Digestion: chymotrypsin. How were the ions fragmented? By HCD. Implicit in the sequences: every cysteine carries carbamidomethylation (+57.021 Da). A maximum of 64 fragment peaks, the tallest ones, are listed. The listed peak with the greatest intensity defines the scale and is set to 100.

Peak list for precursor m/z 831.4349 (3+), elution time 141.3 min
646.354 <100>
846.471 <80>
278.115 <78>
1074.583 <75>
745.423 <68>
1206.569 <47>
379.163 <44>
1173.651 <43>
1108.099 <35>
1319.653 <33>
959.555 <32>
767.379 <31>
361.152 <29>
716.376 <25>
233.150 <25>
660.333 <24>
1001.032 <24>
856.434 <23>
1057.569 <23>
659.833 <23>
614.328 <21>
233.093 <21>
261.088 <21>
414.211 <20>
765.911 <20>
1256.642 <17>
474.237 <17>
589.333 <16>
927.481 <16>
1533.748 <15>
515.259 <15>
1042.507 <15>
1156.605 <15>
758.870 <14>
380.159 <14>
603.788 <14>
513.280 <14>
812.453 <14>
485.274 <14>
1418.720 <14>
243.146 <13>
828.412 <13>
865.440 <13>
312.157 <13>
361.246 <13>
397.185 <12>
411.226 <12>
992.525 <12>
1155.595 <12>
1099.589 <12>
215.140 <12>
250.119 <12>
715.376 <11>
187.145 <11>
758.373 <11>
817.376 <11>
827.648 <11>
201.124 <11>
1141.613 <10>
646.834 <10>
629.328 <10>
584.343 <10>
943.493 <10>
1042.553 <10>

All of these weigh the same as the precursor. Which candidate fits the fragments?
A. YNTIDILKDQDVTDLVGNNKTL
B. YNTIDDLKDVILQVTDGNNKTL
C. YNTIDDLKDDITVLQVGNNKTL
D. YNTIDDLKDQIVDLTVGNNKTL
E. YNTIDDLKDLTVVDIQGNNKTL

Select D (YNTIDDLKDQIVDLTVGNNKTL).

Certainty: 99%
Matched peaks:
internal-TV 201.124
y2-H2O+ 215.140
y2+ 233.150
internal-NK 243.146
a2+ 250.119
b2-NH3+ 261.088
b2+ 278.115
b3-H2O+ 361.152
y3+ 361.246
b3+ 379.163
internal-GNNK 414.211
b4-H2O+ 474.237
internal-LKDQ 485.274
y5+ 589.333
b10++ 603.788
y6-NH3+ 629.328
y6+ 646.354
b11++ 660.333
y7+ 745.423
b13-H2O++ 758.373
b13-NH3++ 758.870
b13++ 767.379
b7-H2O+ 817.376
y8+ 846.471
b15-H2O++ 865.440
b17-H2O++ 943.493
y9+ 959.555
y18-NH3++ 992.525
y18++ 1001.032
y19++ 1057.569
y10+ 1074.583
y20-NH3++ 1099.589
y20++ 1108.099
y11+ 1173.651
b10+ 1206.569
b11+ 1319.653
b12+ 1418.720
b13+ 1533.748